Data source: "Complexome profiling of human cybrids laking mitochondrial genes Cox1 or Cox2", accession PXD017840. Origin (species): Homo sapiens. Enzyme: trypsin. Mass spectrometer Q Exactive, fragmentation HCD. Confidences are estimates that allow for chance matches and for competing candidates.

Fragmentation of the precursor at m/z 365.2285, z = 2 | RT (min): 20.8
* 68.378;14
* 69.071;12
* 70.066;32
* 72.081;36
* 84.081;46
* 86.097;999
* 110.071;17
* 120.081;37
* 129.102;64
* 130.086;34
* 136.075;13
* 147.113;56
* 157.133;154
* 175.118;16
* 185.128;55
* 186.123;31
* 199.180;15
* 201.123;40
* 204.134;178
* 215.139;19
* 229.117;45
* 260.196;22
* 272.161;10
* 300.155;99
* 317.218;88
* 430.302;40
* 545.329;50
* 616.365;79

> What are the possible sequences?
LADLLGK
Assignment confidence: 0.99
Next best: none close

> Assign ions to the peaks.
86.097 (immonium L/I) | 204.134 (y2) | 157.133 (a2) | 300.155 (b3) | 317.218 (y3) | 616.365 (y6) | 129.102 (y1-18) | 147.113 (y1) | 185.128 (b2) | 545.329 (y5) | 84.081 (immonium K-17) | 229.117 (internal-DL) | 201.123 (internal-DL-28) | 430.302 (y4) | 130.086 (y1-17) | 186.123 (y2-18) | 272.161 (a3)

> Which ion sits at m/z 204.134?
The peak at m/z 204.134 is y2: the last 2 residues (GK), charge 1+.